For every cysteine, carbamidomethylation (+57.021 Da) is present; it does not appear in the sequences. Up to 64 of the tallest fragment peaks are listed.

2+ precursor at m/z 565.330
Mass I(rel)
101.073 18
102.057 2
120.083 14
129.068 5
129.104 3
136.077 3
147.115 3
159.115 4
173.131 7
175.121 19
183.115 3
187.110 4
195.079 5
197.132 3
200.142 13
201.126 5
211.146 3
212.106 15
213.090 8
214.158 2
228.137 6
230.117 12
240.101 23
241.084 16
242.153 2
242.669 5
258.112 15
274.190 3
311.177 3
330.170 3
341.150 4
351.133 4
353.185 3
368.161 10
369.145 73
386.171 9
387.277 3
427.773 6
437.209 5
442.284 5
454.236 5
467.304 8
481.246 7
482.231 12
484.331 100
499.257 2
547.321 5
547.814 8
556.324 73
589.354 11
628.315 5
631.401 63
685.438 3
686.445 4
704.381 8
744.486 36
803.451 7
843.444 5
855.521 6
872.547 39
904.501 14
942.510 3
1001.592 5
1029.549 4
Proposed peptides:
#1 QEQLFPLVR, very high, 99%
Modified residues: none
Molecular formula: C52H84N14O14
From protein: Fructokinase (CKN69_05285, A0A2R8A2U8)
Location: 235-243
Residues the ladder does not order: none
Fragment matches: 484.331 -> y(4), 369.145 -> b(3)-NH3, 556.324 -> prec-H2O(2+), 631.401 -> y(5), 872.547 -> y(7), 744.486 -> y(6), 240.101 -> b(2)-H2O, 175.121 -> y(1), 101.073 -> a(1), 241.084 -> b(2)-NH3, 258.112 -> b(2), 120.083 -> imm F, 482.231 -> b(4)-NH3, 230.117 -> a(2), 368.161 -> b(3)-H2O, 386.171 -> b(3), 467.304 -> y(4)-NH3, 481.246 -> b(4)-H2O, 855.521 -> y(7)-NH3, 1001.592 -> y(8), 628.315 -> b(5)-H2O, 242.669 -> y(4)(2+), 387.277 -> y(3), 274.190 -> y(2), 211.146 -> internal PL, 242.153 -> internal QL, 102.057 -> imm E, 214.158 -> internal QL-CO, 499.257 -> b(4)
Further peaks fit a co-eluting peptide: NLTVDFPIGR/2 at m/z 566.32, with 228.137 -> b(2), 442.284 -> y(4), 589.354 -> y(5), 704.381 -> y(6), 803.451 -> y(7), 904.501 -> y(8)

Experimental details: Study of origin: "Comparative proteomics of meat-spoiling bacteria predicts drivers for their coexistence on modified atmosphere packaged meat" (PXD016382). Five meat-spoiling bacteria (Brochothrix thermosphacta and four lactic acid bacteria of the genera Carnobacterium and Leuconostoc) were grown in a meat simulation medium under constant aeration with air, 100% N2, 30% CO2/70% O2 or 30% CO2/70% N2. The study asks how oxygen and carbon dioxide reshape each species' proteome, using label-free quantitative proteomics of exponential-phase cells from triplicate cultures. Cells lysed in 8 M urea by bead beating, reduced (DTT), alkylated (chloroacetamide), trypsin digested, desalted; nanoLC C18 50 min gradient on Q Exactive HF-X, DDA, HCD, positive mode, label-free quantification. Experimental condition: material: bacterial cells; medium: meat simulation medium; time: exponential growth phase. The sample was digested using trypsin. Fragmentation was carried out by HCD, with Q Exactive HF-X as the instrument.